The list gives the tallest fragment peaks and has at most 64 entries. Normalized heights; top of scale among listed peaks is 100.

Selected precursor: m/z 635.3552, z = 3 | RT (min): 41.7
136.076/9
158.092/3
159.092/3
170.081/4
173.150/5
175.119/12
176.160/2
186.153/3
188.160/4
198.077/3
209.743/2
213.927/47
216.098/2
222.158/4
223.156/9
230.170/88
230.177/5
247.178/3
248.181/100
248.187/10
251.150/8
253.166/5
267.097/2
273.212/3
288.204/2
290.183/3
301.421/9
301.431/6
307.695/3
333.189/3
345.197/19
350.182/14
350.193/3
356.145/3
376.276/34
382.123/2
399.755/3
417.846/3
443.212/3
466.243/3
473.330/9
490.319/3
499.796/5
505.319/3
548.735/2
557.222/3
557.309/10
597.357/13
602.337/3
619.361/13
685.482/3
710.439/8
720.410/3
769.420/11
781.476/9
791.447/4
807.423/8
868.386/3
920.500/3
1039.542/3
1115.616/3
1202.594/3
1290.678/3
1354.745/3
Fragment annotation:
  376.276 y1 +K[+229.1629]
  505.319 y2 +E
  253.166 y2^2
  619.361 y3 +N
  720.410 y4 +T
  791.447 y5 +A
  1290.678 y10
  345.197 b1 +[+229.1629]-D
  307.695 b3^2 +LR
  399.755 b5^2 +LA
  499.796 b7^2 +AE
  557.309 b8^2 +D
  602.337 y3-17
  597.357 b3-17
  710.439 b4-17
  781.476 b5-17
  230.170 whole tag
Proposed peptides:
1. [+229.1629]-DLRLAAEDATNEK[+229.1629] (confident)
Mods: a TMT 6/10/11-plex tag on the N-terminus and a TMT 6/10/11-plex tag on K13; Formula: C75[13C]8H140N20[15N]2O28; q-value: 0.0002; Taxon: Mus musculus; Neutral mass: 1903.044 Da; Residues whose order the peaks leave open: L2-R3, L4-A5, A6-E7

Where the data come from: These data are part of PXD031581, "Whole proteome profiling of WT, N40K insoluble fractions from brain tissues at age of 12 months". Sample species: Mus musculus. Insoluble proteome of hippocampus from 12-month-old wild-type and N40K transgenic mice (splicing-related Alzheimer's disease model) was profiled to find protein changes in insoluble fractions. Samples were TMT-multiplexed and fractionated by basic pH reverse-phase chromatography before LC-MS/MS. Sample conditions: run type: fraction series; material: hippocampus; time: 12 months of age; extract: RIPA-insoluble fraction (8 M urea, 2% SDS); tmt mix: wild type and N40K transgenic; fraction: 36. Protease used: trypsin. Spectra were acquired by HCD fragmentation; the instrument was Q Exactive HF.